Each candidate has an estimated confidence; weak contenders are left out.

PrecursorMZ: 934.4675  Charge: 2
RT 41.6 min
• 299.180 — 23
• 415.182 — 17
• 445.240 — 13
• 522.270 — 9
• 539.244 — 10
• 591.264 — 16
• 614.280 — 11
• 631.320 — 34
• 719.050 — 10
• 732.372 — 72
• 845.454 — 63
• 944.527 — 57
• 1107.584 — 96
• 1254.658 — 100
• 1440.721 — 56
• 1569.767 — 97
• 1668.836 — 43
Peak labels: {"445.240": "y4+", "631.320": "y5+ +W", "732.372": "y6+ +T", "845.454": "y7+ +I", "944.527": "y8+ +V", "1107.584": "y9+ +Y", "1254.658": "y10+ +F", "1440.721": "y11+ +E[Carbamidomethyl]", "1569.767": "y12+ +E", "1668.836": "y13+ +V", "614.280": "b5+", "415.182": "VEE[Carbamidomethyl] internal"}
Assignment: AQVEE[Carbamidomethyl]FYVITWNSPK
Certainty: 0.70

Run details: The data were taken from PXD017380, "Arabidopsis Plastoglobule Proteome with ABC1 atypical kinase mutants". The sample derives from Arabidopsis thaliana. The sample: strain: Col-0; time: 2.5 weeks growth; medium: soil, 16 hour photoperiod. Digestion of the proteins employed trypsin. Mass spectrometer used: Q Exactive.